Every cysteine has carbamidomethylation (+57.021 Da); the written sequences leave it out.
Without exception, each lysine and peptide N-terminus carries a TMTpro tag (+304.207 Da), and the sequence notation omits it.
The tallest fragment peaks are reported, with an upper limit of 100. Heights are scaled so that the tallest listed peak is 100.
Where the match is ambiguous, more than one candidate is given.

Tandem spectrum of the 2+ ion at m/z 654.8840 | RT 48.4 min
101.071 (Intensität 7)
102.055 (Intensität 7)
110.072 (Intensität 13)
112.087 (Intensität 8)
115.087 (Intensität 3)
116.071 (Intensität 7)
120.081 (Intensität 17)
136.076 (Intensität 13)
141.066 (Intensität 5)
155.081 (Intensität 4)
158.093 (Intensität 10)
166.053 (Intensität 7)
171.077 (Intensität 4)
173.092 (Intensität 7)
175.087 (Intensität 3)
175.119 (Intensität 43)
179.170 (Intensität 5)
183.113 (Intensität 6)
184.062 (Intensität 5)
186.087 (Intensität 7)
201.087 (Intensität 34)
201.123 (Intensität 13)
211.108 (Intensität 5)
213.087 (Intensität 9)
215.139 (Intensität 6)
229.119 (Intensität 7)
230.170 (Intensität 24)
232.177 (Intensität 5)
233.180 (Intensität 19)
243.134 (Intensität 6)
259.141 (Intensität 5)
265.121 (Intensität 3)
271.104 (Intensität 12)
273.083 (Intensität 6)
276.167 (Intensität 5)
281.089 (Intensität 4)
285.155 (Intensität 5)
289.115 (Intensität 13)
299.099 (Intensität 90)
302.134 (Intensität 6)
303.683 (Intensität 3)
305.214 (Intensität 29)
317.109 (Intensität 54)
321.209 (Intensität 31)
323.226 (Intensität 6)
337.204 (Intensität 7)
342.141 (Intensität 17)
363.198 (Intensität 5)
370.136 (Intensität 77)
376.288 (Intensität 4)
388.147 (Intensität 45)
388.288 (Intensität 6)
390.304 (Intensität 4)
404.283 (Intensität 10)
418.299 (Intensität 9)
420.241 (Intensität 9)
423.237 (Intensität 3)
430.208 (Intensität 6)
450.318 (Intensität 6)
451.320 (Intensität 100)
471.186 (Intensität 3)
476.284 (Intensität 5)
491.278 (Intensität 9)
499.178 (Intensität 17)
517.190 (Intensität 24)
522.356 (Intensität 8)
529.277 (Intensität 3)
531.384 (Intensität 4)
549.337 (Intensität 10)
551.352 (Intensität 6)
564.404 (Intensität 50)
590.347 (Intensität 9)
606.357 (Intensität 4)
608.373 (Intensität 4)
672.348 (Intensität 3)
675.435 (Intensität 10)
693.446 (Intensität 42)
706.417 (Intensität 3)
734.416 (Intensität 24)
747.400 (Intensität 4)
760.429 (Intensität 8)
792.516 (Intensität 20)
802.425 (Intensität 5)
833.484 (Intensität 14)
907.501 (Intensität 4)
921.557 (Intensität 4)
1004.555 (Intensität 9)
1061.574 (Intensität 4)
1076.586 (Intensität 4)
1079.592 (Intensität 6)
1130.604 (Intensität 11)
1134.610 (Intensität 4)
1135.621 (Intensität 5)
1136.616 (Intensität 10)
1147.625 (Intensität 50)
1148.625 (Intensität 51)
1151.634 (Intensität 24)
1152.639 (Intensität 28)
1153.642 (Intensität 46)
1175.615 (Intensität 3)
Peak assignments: [(175.119, "y1"), (305.214, "intact tag"), (734.416, "b4"), (120.081, "imm F"), (833.484, "b5"), (158.093, "y1-NH3"), (549.337, "b2"), (112.087, "imm R-NH3"), (760.429, "y7"), (101.071, "imm Q"), (276.167, "y2"), (476.284, "y4"), (259.141, "y2-NH3"), (363.198, "y3"), (907.501, "y8"), (606.357, "b3"), (706.417, "a4")]
Proposed sequence: PFGQVISTR
Estimated probability: 90%
Modified residues: only the fixed ones; Elemental formula: C53[13C]7H98N14[15N]2O16; Calculated monoisotopic mass: 1307.7522 Da; Precursor mass error: +0.9 ppm; Matched intensity: 14%; Backbone bonds with an ion: 8 of 8; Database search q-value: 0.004; Residues whose order the peaks leave open: none

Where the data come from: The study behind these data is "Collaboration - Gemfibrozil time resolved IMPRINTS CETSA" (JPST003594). The sample originates from Homo sapiens. The sample: strain: PC3; fraction: 18. Digestion: trypsin. Instrument: Q Exactive; fragmentation: HCD.